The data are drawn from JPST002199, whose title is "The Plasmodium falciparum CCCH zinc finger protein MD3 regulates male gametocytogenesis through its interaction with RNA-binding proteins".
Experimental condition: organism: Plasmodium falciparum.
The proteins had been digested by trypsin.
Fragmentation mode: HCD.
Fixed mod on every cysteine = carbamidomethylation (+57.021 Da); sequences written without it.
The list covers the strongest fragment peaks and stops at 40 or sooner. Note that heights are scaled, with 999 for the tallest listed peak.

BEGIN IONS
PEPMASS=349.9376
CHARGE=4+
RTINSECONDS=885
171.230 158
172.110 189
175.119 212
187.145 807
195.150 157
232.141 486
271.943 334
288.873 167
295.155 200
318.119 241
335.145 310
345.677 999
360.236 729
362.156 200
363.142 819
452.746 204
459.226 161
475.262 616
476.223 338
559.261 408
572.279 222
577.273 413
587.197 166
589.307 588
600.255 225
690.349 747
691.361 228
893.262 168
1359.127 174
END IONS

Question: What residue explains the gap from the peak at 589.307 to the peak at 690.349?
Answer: The peaks are 101.042 apart, matching threonine (T) with residue mass 101.048.

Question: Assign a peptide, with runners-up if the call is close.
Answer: QNHITITNDKGR, firm

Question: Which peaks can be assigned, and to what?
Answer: y3-NH3^2+ at 172.110, y1 at 175.119, y2 at 232.141, y5^2+ at 295.155, y6^2+ at 345.677, y3 at 360.236, b3-H2O at 362.156, b3-NH3 at 363.142, y8^2+ at 452.746, y4 at 475.262, b4-NH3 at 476.223, y5-NH3 at 572.279, b5-NH3 at 577.273, y5 at 589.307, y6 at 690.349

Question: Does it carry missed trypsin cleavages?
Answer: Uncut after K10; total 1.